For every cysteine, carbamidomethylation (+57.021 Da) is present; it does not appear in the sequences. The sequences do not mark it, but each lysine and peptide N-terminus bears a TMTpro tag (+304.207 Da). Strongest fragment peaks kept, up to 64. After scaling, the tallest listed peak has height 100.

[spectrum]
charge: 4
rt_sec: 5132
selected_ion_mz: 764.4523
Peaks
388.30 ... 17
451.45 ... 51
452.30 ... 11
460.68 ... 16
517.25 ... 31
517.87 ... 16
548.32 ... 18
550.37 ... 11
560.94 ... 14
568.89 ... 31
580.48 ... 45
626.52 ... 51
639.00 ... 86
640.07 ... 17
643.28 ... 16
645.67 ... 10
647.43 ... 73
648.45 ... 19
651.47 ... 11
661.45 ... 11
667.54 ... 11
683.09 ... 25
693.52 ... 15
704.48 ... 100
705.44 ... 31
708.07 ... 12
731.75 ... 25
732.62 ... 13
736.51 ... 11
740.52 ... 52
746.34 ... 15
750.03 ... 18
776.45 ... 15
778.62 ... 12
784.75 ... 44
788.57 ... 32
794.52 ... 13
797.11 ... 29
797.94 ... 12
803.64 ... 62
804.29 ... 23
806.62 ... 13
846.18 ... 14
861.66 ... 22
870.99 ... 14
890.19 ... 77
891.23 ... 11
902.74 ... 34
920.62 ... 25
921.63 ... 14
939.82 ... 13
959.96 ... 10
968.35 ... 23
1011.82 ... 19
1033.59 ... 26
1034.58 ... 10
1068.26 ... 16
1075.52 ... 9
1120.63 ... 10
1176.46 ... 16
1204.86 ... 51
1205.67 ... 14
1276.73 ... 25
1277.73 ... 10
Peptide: STLQSVISGVGELDLDKGPVK (99%)
PTMs: only the fixed ones | Elemental formula: C117[13C]21H235N27[15N]6O42 | Theoretical neutral mass: 3053.7794 Da | Precursor mass error: +0.2 ppm | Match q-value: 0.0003 | Source protein: Centrosomal protein of 41 kDa (CEP41, Q9BYV8) | Position in protein: 137-157 | Measured neutral mass: 3053.780 Da
Annotation: {"y1": 451.45, "y1 isotope": 452.30, "y2": 550.37, "y6++": 626.52, "b10++": 639.00, "y3": 647.43, "y3 isotope": 648.45, "b11++": 667.54, "y7++": 683.09, "y4": 704.48, "y4 isotope": 705.44, "y8++": 740.52, "b13++": 788.57, "y9++": 797.11, "b14++": 846.18, "y10++": 861.66, "y11++": 890.19, "b15++": 902.74, "b6": 920.62, "b6 isotope": 921.63, "y12++": 939.82, "b16++": 959.96, "y13++": 968.35, "y14++": 1011.82, "b7": 1033.59, "b7 isotope": 1034.58, "y15++": 1068.26, "b8": 1120.63, "b17++": 1176.46, "b18++": 1204.86, "b10": 1276.73, "b10 isotope": 1277.73}

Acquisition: Organism: Homo sapiens. The sample: material: retina (macular punch inferior to fovea); mixed in multiplex: post-mortem interval 12 h and 18 h, 7 donors; fraction: high pH fraction 32% acetonitrile. The sample was digested using trypsin. The peptide ions were fragmented by CID; the mass spectrometer was Orbitrap Eclipse. The fragment scans are low resolution (about ±0.5 m/z).